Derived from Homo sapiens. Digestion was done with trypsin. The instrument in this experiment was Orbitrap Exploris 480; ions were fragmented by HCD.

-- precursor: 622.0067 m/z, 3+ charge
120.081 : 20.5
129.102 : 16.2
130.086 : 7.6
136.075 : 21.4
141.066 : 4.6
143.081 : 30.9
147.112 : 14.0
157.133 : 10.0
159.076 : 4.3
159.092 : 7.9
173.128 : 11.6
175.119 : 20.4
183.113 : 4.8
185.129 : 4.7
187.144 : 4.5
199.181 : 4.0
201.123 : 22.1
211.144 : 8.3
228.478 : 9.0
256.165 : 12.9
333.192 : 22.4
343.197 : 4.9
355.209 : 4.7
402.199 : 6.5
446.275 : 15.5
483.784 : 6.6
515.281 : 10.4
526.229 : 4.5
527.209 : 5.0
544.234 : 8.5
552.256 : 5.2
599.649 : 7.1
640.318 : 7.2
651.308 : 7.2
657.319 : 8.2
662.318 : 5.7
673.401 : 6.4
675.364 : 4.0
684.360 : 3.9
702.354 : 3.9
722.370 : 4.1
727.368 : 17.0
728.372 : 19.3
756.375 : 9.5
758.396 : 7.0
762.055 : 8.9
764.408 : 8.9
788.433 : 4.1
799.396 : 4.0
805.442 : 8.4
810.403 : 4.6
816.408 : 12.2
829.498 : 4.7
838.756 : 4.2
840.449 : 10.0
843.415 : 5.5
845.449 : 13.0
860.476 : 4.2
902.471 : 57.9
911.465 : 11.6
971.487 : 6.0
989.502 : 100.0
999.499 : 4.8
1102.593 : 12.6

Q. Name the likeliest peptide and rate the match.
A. ASQHQVLFLLSDVAHAK
Reliability: 99%

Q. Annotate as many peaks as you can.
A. F immonium (120.081); y1-H2O (129.102); y1-NH3 (130.086); b2-H2O (141.066); y1 (147.112); b2 (159.076); y2-NH3 (201.123); y3 (355.209); b5 (552.256); y7 (727.368); b7 (764.408); y8 (840.449); b8 (911.465)

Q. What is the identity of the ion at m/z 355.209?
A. Assignment for m/z 355.209: y3, i.e. the last 3 residues (HAK), charge 1+.

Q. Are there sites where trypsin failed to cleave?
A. There are none.

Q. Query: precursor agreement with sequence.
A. Calc. m/z 622.0074, error -1.1 ppm.

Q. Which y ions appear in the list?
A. y1, y3, y7 and y8.